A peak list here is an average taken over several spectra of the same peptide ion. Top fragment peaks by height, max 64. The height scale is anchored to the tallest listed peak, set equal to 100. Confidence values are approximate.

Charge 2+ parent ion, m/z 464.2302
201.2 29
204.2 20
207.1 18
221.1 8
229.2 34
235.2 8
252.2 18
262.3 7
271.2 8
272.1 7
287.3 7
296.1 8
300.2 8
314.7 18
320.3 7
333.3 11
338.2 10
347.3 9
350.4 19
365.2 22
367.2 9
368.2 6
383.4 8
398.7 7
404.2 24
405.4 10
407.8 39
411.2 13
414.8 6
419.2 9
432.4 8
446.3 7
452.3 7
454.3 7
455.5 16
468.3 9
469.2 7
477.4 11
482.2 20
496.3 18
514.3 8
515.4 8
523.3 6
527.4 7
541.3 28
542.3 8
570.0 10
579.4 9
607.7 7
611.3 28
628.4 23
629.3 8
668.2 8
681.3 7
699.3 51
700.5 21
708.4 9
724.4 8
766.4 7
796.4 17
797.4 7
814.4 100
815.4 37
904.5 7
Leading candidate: IDASHAEGK 99%
PTMs: none
Calculated mass: 926.4458 Da
Matched intensity: 62%
Backbone bonds with an ion: 7 of 8
Organism: Escherichia coli
Assignments:
* 204.2 = y(2)
* 333.3 = y(3)
* 404.2 = y(4)
* 541.3 = y(5)
* 271.2 = y(5)++
* 628.4 = y(6)
* 314.7 = y(6)++
* 699.3 = y(7)
* 350.4 = y(7)++
* 814.4 = y(8)
* 407.8 = y(8)++
* 229.2 = b(2)
* 300.2 = b(3)
* 724.4 = b(7)
* 523.3 = y(5)-H2O
* 611.3 = y(6)-NH3
* 681.3 = y(7)-H2O
* 796.4 = y(8)-H2O
* 201.2 = a(2)
* 496.3 = a(5)
* 455.5 = p-H2O++
* 542.3 = y(5) iso1
* 629.3 = y(6) iso1
* 700.5 = y(7) iso1
* 815.4 = y(8) iso1

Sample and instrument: Sample organism: Escherichia coli. Ion dissociation was performed by HCD. Fragment m/z values are accurate only to about 0.5.